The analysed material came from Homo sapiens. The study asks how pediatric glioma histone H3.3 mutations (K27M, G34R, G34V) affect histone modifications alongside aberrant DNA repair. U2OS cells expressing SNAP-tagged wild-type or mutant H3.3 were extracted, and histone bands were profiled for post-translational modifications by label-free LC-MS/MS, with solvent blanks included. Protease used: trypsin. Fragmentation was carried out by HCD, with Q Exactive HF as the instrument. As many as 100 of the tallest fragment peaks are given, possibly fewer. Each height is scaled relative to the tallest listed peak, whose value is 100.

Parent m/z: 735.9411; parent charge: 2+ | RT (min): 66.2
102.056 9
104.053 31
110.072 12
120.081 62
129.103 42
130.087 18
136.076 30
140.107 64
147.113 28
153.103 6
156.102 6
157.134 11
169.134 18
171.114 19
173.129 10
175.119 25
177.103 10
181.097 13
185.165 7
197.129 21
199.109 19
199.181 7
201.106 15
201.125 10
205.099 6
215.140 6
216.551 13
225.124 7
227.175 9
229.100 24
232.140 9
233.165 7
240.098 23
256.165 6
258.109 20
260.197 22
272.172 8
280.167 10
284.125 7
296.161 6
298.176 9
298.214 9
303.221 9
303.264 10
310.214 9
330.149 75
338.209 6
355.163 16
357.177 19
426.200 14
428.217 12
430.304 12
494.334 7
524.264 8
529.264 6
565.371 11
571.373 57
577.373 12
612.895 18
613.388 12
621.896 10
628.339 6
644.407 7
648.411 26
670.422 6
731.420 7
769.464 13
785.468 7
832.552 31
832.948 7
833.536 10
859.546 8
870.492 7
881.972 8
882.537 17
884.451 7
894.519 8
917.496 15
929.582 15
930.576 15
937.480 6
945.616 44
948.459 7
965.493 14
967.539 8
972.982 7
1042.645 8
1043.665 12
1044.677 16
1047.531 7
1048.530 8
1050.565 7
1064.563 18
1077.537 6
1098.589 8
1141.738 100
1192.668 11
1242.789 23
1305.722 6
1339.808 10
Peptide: MPTPVIK[Propionyl]AFGILK
Match confidence: 90%
Elemental formula: C71H119N15O16S
Error: -0.2 ppm
Explained intensity: 54%
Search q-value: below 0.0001
From protein: Fumarate hydratase, mitochondrial (FH, P07954)
Protein positions: 88-100
Organism: Homo sapiens
Fragment matches: 1141.738 -> y10+; 330.149 -> b3+; 120.081 -> immonium F; 571.373 -> y10++; 945.616 -> y8+; 129.103 -> y1-H2O+; 104.053 -> immonium M; 147.113 -> y1+; 648.411 -> y6+; 229.100 -> b2+; 1242.789 -> y11+; 260.197 -> y2+; 197.129 -> int(PV); 171.114 -> int(GI); 199.109 -> int(PT); 130.087 -> y1-NH3+; 169.134 -> int(PV-CO); 612.895 -> y11-H2O++; 1044.677 -> y9+; 201.106 -> a2+; 181.097 -> int(PT-H2O); 577.373 -> y5+; 430.304 -> y4+; 613.388 -> y11-NH3++; 565.371 -> int(PVIK[Propionyl]A); 280.167 -> int(TPV-H2O); 621.896 -> y11++; 177.103 -> int(FG-CO); 310.214 -> int(PVI); 298.176 -> int(TPV); 298.214 -> int(IK[Propionyl]); 227.175 -> int(IL); 894.519 -> b8+; 494.334 -> int(PVIK[Propionyl]); 199.181 -> int(IL-CO); 205.099 -> int(FG); 256.165 -> int(K[Propionyl]A); 296.161 -> int(PTP); 670.422 -> y12++